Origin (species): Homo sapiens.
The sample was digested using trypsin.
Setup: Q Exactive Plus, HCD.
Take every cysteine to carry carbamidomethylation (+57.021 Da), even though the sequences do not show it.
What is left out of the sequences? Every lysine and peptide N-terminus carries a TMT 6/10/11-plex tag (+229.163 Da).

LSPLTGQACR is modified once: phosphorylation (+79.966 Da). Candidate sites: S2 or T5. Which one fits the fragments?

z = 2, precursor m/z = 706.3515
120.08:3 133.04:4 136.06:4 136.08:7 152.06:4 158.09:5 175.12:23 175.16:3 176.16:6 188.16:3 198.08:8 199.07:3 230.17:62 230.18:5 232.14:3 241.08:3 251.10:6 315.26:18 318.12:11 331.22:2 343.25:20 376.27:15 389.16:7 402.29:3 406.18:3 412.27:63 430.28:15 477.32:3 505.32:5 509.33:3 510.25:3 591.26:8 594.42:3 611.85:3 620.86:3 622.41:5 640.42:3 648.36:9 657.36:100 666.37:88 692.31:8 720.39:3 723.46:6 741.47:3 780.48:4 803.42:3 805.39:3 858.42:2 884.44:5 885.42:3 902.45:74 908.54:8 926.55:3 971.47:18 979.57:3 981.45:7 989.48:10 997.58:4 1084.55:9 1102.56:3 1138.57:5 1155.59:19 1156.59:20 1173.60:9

LS[Phospho]PLTGQACR, with S2 as the site. S2 accounts for y6 at 692.31, y7 at 805.39 and y8 at 902.45, which T5 cannot do.

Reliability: 99%
Interpreted peaks:
133.04 immonium C(cam)
158.09 y1-17
175.12 y1
230.17 intact tag
315.26 a1
318.12 y2-17
343.25 b1
389.16 y3-17
406.18 y3
412.27 b2-98
509.33 b3-98
510.25 b2
591.26 y5
622.41 b4-98
657.36 prec-98^2
692.31 y6
720.39 b4
723.46 b5-98
780.48 b6-98
803.42 b5-18
805.39 y7
884.44 y8-18
885.42 y8-17
902.45 y8
908.54 b7-98
971.47 y9-98
979.57 b8-98
989.48 b7-17